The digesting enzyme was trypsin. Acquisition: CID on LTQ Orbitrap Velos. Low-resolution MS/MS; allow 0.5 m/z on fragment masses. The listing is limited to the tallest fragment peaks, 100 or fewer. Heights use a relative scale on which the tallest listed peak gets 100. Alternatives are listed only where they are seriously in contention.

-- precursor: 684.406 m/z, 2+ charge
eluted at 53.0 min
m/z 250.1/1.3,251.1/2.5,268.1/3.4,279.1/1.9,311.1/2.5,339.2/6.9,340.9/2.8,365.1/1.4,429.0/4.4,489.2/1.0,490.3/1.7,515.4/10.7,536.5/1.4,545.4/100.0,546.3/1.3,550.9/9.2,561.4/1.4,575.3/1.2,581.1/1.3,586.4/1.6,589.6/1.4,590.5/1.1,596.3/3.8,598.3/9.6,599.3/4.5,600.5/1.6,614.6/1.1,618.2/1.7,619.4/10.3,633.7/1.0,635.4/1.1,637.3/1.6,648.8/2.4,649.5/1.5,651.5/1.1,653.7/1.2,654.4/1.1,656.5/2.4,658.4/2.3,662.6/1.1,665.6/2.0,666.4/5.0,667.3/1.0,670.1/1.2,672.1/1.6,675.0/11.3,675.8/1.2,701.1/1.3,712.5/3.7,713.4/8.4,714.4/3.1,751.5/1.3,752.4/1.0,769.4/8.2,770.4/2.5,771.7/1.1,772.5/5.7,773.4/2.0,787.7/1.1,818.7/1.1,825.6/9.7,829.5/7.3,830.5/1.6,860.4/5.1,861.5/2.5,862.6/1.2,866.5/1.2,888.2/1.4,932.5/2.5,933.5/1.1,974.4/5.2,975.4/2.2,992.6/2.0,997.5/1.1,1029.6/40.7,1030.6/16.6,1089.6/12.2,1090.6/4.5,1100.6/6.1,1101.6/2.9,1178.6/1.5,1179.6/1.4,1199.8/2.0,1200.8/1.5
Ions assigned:
b3	268.1
a4	311.1
b4	339.2
y9(2+)	515.4
y10(2+)	550.9
y5-NH3	598.3
b6	599.3
y12(2+)	648.8
b7	656.5
y6	712.5
y7	769.4
y7+i	770.4
y8	932.5
y8+i	933.5
y9	1029.6
y9+i	1030.6
y10	1100.6
y10+i	1101.6
y11	1199.8
y11+i	1200.8
Top candidate: APVAPYGPILTIR
Assignment confidence: very strong
Theoretical neutral mass: 1366.7973 Da; Backbone bonds with an ion: 7 of 12; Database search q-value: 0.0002